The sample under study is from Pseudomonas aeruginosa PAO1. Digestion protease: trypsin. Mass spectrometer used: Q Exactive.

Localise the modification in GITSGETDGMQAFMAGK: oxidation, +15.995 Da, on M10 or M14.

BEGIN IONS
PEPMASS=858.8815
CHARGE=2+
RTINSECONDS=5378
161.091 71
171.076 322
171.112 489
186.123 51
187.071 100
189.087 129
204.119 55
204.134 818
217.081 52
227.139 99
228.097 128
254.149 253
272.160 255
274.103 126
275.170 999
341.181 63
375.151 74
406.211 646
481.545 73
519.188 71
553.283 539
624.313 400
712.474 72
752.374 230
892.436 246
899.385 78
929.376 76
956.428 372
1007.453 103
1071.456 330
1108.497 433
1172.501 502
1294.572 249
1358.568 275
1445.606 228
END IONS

M10 accounts for y4 at 406.211, y5 at 553.283 and y6 at 624.313, which M14 cannot do. Position of the modification: M10. Written out: GITSGETDGM[Oxidation]QAFMAGK.

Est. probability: 0.99
Explained peaks:
- 161.09: internal TS-CO
- 171.08: internal TS-H2O
- 171.11: b2
- 186.12: y2-H2O
- 187.07: internal GE
- 189.09: internal TS
- 204.13: y2
- 217.08: internal TD
- 254.15: b3-H2O
- 272.16: b3
- 274.10: internal SGE
- 275.17: y3
- 341.18: b4-H2O
- 375.15: internal TSGE
- 406.21: y4
- 553.28: y5
- 624.31: y6
- 752.37: y7
- 892.44: y9-CH4SO
- 956.43: y9
- 1007.45: y10-CH4SO
- 1071.46: y10
- 1172.50: y11
- 1294.57: y13-CH4SO
- 1358.57: y13
- 1445.61: y14